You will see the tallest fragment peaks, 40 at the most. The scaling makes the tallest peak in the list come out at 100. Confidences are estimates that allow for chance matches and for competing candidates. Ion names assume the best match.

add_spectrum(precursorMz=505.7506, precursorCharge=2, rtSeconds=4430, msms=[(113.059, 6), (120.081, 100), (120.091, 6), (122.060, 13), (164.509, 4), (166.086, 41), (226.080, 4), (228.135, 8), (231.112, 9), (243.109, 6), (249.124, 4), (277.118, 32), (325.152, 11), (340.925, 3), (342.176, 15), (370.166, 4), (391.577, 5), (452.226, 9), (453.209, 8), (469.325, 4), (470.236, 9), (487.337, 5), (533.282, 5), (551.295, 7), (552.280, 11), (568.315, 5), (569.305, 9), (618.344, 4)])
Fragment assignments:
166.086 → y1 +F
243.109 → b2 +QN
342.176 → b3 +V
470.236 → b4 +Q
569.305 → b5 +V
277.118 → y2-H2O
226.080 → b2-NH3
325.152 → b3-NH3
452.226 → b4-H2O
453.209 → b4-NH3
551.295 → b5-H2O
552.280 → b5-NH3
228.135 → int(VQ)
120.081 → imm(F)
Ranked matches: {"QNVQVFEF": "very high"}
Modified residues: none
Formula: C47H67N11O14
Calculated monoisotopic mass: 1009.4869 Da
Precursor error: -0.2 ppm
Matched intensity: 78%
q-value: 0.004

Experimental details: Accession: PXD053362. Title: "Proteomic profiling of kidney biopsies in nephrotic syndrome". The origin of the sample is Homo sapiens. Conditions of this sample: material: laser-microdissected kidney biopsy tissue (FFPE); clinical group: idiopathic nephrotic syndrome. Digest: trypsin. Instrument: Orbitrap Exploris 480; fragmentation: HCD.